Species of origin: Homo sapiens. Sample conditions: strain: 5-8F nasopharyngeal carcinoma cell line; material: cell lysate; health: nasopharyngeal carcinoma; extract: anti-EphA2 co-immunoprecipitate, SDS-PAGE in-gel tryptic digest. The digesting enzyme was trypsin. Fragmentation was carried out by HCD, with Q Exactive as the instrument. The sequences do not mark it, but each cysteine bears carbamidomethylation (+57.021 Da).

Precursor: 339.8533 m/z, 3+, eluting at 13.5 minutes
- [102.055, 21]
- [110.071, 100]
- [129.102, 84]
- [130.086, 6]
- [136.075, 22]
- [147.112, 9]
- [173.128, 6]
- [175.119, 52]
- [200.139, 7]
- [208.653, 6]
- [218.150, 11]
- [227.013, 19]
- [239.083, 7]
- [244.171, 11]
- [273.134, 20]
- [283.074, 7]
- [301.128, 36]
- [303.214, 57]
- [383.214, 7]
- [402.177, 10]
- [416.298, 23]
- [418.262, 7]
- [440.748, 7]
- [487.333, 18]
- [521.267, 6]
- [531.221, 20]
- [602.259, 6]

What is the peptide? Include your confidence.
HYTEAIKR - high, 99%

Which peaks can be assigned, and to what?
  102.055 imm. E
  110.071 imm. H
  136.075 imm. Y
  175.119 y1
  200.139 y3-NH3++
  208.653 y3++
  244.171 y4++
  273.134 a2
  301.128 b2
  303.214 y2
  402.177 b3
  416.298 y3
  440.748 y7++
  487.333 y4
  531.221 b4
  602.259 b5

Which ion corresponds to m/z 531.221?
m/z 531.221 represents b4, namely the first 4 residues (HYTE), charge 1+.